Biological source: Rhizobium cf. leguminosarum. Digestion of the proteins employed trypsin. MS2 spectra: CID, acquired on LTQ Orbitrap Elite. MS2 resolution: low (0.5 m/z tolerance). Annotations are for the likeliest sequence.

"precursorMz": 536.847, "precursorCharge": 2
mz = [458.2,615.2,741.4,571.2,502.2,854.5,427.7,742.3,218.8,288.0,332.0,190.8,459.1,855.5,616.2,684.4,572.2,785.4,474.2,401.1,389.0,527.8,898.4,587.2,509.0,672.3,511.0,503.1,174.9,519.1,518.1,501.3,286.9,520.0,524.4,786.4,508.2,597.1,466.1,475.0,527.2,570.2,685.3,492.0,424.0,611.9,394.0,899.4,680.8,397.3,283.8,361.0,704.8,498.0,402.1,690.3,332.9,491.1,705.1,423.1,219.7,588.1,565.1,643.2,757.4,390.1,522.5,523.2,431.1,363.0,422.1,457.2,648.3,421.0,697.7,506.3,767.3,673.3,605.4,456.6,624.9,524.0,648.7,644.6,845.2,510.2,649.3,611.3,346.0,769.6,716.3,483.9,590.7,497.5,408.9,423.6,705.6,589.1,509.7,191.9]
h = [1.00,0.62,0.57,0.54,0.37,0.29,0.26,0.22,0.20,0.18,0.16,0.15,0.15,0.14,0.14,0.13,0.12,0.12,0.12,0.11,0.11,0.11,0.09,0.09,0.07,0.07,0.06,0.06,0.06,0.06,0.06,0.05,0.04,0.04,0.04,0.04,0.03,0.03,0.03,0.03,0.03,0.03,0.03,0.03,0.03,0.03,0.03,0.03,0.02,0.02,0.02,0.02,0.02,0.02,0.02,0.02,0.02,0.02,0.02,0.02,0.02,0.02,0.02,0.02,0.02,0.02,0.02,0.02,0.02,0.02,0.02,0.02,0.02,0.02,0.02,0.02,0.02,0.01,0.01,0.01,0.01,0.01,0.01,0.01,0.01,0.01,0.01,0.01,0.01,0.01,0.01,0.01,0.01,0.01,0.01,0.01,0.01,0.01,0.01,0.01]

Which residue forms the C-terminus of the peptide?
R = arginine.

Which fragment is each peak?
174.9: y1
288.0: y2
401.1: y3
458.2: y4
571.2: y5
684.4: y6
741.4: y7
854.5: y8
427.7: y8²⁺
501.3: y9²⁺
218.8: b2
332.0: b3
389.0: b4
502.2: b5
615.2: b6
672.3: b7
785.4: b8
898.4: b9
190.8: a2
361.0: a4
474.2: a5
587.2: a6
527.8: prec-H2O²⁺
390.1: b4 iso1
402.1: y3 iso1
459.1: y4 iso1
503.1: b5 iso1
572.2: y5 iso1
616.2: b6 iso1
673.3: b7 iso1
685.3: y6 iso1
742.3: y7 iso1
786.4: b8 iso1
855.5: y8 iso1
899.4: b9 iso1

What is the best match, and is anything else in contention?
AFLGLLGIIR 0.99